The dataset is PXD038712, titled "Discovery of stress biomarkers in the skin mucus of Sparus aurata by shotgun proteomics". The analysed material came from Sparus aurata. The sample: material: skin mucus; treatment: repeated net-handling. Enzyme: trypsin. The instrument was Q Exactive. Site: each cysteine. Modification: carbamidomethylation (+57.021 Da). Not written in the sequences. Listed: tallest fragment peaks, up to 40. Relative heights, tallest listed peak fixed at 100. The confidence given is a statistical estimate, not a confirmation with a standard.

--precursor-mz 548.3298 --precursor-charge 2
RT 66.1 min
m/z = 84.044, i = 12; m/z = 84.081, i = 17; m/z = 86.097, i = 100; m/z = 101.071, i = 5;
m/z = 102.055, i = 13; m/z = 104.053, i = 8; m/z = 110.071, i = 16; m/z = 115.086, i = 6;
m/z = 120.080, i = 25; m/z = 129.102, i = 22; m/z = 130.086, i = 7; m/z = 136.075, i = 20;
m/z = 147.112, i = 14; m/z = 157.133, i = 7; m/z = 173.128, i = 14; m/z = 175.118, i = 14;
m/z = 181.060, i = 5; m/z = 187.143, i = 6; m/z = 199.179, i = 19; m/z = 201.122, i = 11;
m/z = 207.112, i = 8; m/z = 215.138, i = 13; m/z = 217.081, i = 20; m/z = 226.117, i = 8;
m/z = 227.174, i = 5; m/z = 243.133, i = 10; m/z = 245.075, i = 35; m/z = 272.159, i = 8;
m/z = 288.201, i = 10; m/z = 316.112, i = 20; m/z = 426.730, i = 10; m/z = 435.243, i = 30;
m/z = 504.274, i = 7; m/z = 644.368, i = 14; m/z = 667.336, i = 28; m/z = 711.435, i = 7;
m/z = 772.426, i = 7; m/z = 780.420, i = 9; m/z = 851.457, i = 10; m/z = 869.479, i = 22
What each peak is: 175.12 is y1; 288.20 is y2; 644.37 is y5; 772.43 is y6; 869.48 is y7; 435.24 is y7^2; 227.17 is b2; 426.73 is y7-17^2; 199.18 is a2; 84.04 is E-18 immonium; 86.10 is L/I immonium; 101.07 is Q immonium; 102.06 is E immonium
Shortlist:
  LIPQNEILR, almost certain
Modifications: none
Calculated monoisotopic mass: 1094.6448 Da
Bond coverage: 5 of 8
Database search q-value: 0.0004
Order taken from the database: N5-I7
Likely co-fragmented peptide: DEAIYSEIR, 2+, precursor 548.27. Ions: 245.08 is b2; 316.11 is b3; 504.27 is y4; 667.34 is y5; 780.42 is y6; 851.46 is y7